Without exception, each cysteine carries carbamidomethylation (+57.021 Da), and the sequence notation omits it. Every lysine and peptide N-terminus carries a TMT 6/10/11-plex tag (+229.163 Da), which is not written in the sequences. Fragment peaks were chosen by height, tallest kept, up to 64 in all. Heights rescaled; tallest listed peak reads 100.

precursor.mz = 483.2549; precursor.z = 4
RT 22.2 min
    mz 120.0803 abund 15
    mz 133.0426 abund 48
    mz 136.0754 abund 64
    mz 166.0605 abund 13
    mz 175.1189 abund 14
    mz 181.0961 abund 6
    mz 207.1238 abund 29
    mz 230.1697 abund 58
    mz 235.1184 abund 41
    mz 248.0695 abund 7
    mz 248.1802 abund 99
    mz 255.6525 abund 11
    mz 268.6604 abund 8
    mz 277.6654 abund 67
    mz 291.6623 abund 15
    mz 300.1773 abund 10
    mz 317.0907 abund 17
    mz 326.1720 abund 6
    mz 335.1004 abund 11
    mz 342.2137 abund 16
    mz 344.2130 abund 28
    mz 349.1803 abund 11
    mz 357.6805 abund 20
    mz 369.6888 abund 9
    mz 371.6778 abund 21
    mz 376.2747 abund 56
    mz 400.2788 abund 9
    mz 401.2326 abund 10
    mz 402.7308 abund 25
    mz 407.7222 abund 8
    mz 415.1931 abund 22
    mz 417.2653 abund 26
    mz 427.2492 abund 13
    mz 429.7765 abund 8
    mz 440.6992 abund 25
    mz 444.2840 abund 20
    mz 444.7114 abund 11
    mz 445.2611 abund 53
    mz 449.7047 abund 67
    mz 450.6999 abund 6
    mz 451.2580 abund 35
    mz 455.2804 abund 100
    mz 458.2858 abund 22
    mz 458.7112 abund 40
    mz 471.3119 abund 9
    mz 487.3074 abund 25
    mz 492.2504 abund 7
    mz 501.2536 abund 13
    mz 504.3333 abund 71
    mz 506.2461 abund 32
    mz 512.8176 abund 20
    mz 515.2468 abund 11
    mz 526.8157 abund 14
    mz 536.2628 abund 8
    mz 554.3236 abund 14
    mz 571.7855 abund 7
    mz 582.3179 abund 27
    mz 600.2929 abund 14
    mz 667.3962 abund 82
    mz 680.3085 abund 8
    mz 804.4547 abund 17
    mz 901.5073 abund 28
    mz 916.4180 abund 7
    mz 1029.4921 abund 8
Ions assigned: [(133.0426, "imm(C(cam))"), (136.0754, "imm(Y)"), (207.1238, "int PH-CO"), (230.1697, "whole tag"), (235.1184, "int PH"), (248.0695, "int CS"), (291.6623, "b3++"), (317.0907, "int CSS-H2O"), (335.1004, "int CSS"), (344.2130, "b1"), (371.6778, "b4++"), (376.2747, "y1"), (402.7308, "y4++"), (415.1931, "b5++"), (417.2653, "a2"), (427.2492, "b2-H2O"), (445.2611, "b2"), (449.7047, "b6-H2O++"), (451.2580, "y5++"), (458.7112, "b6++"), (487.3074, "y2-NH3"), (504.3333, "y2"), (506.2461, "b7-H2O++"), (515.2468, "b7++"), (554.3236, "a3"), (582.3179, "b3"), (667.3962, "y3"), (804.4547, "y4"), (901.5073, "y5"), (916.4180, "b6"), (1029.4921, "b7")]
Peptide: NTHCSSLPHYQK (firm)
Molecular formula: C78[13C]8H134N22[15N]2O24S
Calculated monoisotopic mass: 1928.9933 Da
Error: -1.4 ppm
Matched intensity: 61%
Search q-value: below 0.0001
From protein: Matrin-3 (MATR3, P43243)
Species: Homo sapiens
Precursor neutral mass: 1928.990 Da
Residues whose order the peaks leave open: none

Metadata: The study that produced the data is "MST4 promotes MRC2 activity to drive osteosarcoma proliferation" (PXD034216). Taxon: Homo sapiens. Recorded for this sample: strain: SaOS-2; material: osteosarcoma cells; tmt mix: MST4 overexpression and empty vector control, three replicates each. Digestion of the proteins employed trypsin. Run on Orbitrap Fusion, fragmented with HCD.